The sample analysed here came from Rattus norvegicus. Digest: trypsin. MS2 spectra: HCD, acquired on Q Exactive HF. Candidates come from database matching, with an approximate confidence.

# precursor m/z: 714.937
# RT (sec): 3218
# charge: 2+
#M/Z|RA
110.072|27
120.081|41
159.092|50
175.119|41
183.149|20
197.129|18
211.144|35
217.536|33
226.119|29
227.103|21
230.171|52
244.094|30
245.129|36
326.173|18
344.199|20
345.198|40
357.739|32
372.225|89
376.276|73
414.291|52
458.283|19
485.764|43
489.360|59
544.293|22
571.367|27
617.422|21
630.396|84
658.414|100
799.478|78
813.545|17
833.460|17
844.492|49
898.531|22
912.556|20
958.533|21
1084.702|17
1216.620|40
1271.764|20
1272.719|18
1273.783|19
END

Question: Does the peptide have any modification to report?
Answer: Yes. Modification entry: a TMT 6/10/11-plex tag on the N-terminus.

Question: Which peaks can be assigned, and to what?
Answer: 175.119 y1, 230.171 tag ion, 345.198 b1, 458.283 b2, 571.367 b3, 630.396 y5, 799.478 b5, 912.556 b6

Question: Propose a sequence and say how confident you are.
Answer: [TMT6plex]-DLLIDILTQR (very strong)
Probable second peptide in the scan: [TMT6plex]-ALPFWNEEIVPQIK[TMT6plex] (3+), giving 376.276 y1, 414.291 b2, 489.360 y2, 617.422 y3, 658.414 b4, 813.545 y5, 844.492 b5, 958.533 b6, 1216.620 b8